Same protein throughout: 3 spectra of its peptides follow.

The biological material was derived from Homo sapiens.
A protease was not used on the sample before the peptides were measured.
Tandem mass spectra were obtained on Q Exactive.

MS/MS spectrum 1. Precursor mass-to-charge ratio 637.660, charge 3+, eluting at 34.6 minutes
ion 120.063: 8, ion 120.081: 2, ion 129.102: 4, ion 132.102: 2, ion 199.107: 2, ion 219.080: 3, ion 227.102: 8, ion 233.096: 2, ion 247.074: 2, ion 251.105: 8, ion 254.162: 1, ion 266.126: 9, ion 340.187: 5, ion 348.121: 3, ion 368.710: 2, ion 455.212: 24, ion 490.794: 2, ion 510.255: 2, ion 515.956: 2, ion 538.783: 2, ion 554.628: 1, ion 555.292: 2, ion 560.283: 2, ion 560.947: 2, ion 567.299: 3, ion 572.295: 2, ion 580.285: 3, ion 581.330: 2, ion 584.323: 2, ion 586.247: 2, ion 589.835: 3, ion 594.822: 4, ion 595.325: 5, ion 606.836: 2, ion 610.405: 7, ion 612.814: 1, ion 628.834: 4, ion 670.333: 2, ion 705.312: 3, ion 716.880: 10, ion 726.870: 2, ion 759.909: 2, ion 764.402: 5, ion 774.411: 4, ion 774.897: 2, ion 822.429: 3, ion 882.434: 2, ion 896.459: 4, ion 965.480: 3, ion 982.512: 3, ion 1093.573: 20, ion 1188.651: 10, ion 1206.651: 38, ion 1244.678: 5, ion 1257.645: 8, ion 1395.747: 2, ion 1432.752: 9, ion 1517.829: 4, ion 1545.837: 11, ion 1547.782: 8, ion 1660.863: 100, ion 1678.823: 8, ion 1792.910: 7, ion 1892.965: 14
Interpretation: HQKQLESNKIPELDMT [0.99]
Peaks accounted for:
1660.863 → b(14)+
1206.651 → b(10)+
455.212 → internal PELD
1093.573 → b(9)+
1545.837 → b(13)+
1188.651 → b(10)-H2O+
716.880 → b(12)++
1432.752 → b(12)+
266.126 → b(2)+
227.102 → internal PE
120.063 → y(1)+
251.105 → y(2)+
595.325 → b(10)-NH3++
340.187 → internal IPE
764.402 → b(6)+
896.459 → b(15)++
594.822 → b(10)-H2O++
705.312 → y(6)+
822.429 → b(14)-NH3++
965.480 → b(8)+
219.080 → internal DM-CO
348.121 → y(3)-H2O+
199.107 → internal PE-CO
233.096 → y(2)-H2O+
247.074 → internal DM
538.783 → b(9)-NH3++

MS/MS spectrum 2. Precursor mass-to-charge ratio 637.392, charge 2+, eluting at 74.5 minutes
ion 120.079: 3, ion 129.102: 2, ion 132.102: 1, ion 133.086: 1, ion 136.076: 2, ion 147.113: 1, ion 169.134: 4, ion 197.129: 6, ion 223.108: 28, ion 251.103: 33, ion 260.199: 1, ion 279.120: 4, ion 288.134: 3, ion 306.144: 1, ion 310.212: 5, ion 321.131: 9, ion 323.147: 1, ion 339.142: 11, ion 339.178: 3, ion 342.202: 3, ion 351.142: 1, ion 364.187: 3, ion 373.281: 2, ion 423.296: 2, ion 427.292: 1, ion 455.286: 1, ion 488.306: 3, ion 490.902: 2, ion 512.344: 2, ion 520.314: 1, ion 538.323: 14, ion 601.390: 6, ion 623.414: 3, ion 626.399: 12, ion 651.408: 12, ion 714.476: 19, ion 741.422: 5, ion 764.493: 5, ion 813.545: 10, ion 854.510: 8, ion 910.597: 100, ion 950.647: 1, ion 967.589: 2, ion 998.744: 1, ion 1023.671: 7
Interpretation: SYLPVILDIIK [0.99]
Peaks accounted for:
910.597 → y(8)+
251.103 → b(2)+
223.108 → a(2)+
714.476 → y(6)+
538.323 → internal PVILD
651.408 → internal PVILDI
813.545 → y(7)+
601.390 → y(5)+
197.129 → internal PV
310.212 → internal LPV
169.134 → internal PV-CO
488.306 → y(4)+
342.202 → internal ILD
364.187 → b(3)+
136.076 → Y immonium
423.296 → internal LPVI
373.281 → y(3)+
129.102 → y(1)-H2O+
512.344 → y(9)++
455.286 → internal ILDI
147.113 → y(1)+
260.199 → y(2)+

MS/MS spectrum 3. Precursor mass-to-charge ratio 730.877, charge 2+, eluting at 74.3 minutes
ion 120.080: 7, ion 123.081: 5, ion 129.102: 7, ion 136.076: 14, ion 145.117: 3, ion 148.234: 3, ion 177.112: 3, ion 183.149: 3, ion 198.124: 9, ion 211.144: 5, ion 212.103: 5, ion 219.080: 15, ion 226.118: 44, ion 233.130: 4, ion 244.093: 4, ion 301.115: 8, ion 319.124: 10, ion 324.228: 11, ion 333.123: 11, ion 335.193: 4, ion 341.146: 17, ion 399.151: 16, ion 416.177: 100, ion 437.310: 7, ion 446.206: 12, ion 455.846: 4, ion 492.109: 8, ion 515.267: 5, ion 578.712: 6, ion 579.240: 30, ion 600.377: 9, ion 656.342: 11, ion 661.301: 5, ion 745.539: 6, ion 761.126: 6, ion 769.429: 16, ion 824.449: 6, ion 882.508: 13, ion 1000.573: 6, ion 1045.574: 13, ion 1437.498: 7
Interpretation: M[Oxidation]ANIPLLLYPQDG [0.99]
Peaks accounted for:
416.177 → y(4)+
226.118 → internal PQ
579.240 → y(5)+
341.146 → internal PQD
399.151 → y(4)-NH3+
769.429 → b(7)+
219.080 → b(2)+
136.076 → Y immonium
1045.574 → b(9)+
882.508 → b(8)+
446.206 → b(4)+
656.342 → b(6)+
333.123 → b(3)+
324.228 → internal IPL
319.124 → y(3)+
600.377 → internal PLLLY
198.124 → internal PQ-CO
301.115 → y(3)-H2O+
437.310 → internal IPLL
211.144 → internal IP
244.093 → internal QD
183.149 → internal IP-CO

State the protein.
Prosaposin (PSAP, P07602).

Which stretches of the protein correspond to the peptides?
SYLPVILDIIK (112-122), HQKQLESNKIPELDMT (150-165), MANIPLLLYPQDG (172-184).

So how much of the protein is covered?
40 of 524 residues covered (8%).